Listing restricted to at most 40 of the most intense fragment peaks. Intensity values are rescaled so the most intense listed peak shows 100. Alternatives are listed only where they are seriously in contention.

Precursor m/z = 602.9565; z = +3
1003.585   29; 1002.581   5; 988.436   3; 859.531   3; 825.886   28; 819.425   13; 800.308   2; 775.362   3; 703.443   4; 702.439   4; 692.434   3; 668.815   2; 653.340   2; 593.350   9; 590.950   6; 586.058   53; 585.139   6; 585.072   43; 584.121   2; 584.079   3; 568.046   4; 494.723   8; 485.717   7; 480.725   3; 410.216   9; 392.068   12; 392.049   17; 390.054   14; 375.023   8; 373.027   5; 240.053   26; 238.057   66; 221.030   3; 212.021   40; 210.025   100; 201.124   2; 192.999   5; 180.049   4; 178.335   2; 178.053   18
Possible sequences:
1) GVTDVDHYTPDFIAEK (60%)
Fragment ions: [(410.216, "y7^2+"), (485.717, "b9-H2O^2+"), (494.723, "b9^2+"), (775.362, "y13^2+"), (819.425, "y7"), (825.886, "y14^2+"), (988.436, "b9")]

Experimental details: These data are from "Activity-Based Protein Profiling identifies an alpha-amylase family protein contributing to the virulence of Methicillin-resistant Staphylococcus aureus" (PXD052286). The sample originates from Staphylococcus aureus. Conditions of this sample: strain: USA300 JE2; material: cells; medium: tryptic soy agar with 100 mM MgCl2; time: 24 h growth; extract: streptavidin enrichment of probe-labelled proteins. Digestion of the proteins employed trypsin. The fragmentation method was CID, and the measurements were made on LTQ Orbitrap.